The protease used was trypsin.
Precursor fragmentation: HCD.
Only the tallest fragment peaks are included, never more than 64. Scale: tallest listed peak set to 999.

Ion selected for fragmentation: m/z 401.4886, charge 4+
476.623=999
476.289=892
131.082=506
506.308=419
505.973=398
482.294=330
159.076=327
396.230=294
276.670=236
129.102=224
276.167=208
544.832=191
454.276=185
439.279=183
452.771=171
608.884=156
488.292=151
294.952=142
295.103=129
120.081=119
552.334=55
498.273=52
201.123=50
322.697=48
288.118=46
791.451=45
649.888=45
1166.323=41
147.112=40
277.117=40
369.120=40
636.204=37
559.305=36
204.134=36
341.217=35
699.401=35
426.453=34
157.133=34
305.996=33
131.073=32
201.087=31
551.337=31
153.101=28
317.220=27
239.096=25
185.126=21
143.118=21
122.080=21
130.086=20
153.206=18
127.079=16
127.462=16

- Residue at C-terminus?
  Lysine, i.e. K.

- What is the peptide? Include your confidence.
    SAEVKLAIFGRAGVGK (99%)

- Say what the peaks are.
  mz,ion
120.081,F immonium
129.102,y1-H2O+
130.086,y1-NH3+
131.082,a2+
147.112,y1+
157.133,internal LA-CO
159.076,b2+
185.126,internal LA
201.087,internal AE
204.134,y2+
288.118,b3+
322.697,y7++
396.230,y8++
439.279,y13+++
452.771,y9++
482.294,y14+++
488.292,y10++
505.973,y15+++
506.308,y15+++ isotope
544.832,y11++
608.884,y12++
699.401,b7+
791.451,y8+

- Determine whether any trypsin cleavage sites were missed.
  Total missed: 2 (after K5 and R11).

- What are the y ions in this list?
  y1, y2, y7, y8, y9, y10, y11, y12, y13, y14 and y15.